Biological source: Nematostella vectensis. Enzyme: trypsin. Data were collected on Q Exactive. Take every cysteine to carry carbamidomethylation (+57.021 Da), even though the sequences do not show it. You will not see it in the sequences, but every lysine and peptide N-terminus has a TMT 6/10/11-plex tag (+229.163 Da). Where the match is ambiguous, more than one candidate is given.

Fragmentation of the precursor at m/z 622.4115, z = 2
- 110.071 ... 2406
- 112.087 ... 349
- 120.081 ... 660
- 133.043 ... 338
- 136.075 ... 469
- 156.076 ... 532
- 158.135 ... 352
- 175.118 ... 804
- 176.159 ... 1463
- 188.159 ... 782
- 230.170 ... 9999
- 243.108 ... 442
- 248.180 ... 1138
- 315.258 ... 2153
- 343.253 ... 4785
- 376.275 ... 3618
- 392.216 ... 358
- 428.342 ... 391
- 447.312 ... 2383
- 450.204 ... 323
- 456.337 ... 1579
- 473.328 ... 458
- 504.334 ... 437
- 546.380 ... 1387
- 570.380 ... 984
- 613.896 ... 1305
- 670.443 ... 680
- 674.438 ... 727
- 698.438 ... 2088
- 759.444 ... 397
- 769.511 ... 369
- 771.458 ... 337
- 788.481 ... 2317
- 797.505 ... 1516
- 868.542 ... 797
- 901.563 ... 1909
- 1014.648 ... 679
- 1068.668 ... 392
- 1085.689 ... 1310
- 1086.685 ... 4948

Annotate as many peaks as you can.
{"376.275": "y1 +K", "447.312": "y2 +A", "546.380": "y3 +V", "674.438": "y4 +Q", "788.481": "y5 +N", "901.563": "y6 +I", "343.253": "b1 +L", "456.337": "b2 +I", "570.380": "b3 +N", "698.438": "b4 +Q", "797.505": "b5 +V", "868.542": "b6 +A", "771.458": "y5-NH3", "315.258": "a1", "428.342": "a2", "670.443": "a4", "769.511": "a5", "613.896": "parent-NH3^2", "243.108": "internal NQ", "230.170": "tag ion"}

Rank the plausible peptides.
LINQVAK
Estimated probability: 99%

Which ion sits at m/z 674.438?
m/z 674.438 is identified as y4, representing the last 4 residues (QVAK), charge 1+.

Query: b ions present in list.
b1, b2, b3, b4, b5 and b6.

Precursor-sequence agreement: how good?
Theoretical m/z = 622.4106, thus error = +1.5 ppm.

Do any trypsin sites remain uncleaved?
Missed sites: 0.